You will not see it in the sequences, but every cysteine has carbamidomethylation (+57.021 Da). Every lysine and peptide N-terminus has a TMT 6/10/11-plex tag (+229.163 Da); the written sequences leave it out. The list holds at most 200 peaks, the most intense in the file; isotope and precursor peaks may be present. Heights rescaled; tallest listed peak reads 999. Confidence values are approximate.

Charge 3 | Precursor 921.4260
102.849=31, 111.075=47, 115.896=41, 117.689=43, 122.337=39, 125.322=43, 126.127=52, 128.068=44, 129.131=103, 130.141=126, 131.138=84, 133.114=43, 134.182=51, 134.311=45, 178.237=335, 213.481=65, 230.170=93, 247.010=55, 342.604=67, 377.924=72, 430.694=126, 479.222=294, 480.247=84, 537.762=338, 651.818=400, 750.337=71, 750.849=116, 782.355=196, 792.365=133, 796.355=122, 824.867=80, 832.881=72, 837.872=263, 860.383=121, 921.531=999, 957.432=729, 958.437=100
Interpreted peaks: 860.383 y6, 430.694 y6²⁺, 957.432 y7, 479.222 y7²⁺, 480.247 b6²⁺, 537.762 b7²⁺, 651.818 b9²⁺, 796.355 b11²⁺, 837.872 b12-H2O²⁺, 230.170 tag ion, 126.127 tag reporter, 129.131 tag reporter, 130.141 tag reporter, 131.138 tag reporter, 958.437 y7 iso1
Call: RGEQCVDIDECTIPPYCHQR [90%]
PTMs: only the fixed ones | Formula: C111[13C]4H181N34[15N]O38S3 | Monoisotopic mass: 2761.2573 Da | Mass error: -0.4 ppm | Share of listed intensity explained: 53% | Backbone bonds with an ion: 6 of 19 | Source protein: EGF-like domain-containing protein (EFEMP1, A0ABI7VR07) | Location: 219-238 | Organism: Felis catus | Observed mass: 2761.256 Da

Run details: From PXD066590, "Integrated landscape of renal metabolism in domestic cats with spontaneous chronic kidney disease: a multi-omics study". Organism: Felis catus. Sample details: material: kidney cortex. For digestion, trypsin was used. MS instrument: Orbitrap Fusion Lumos.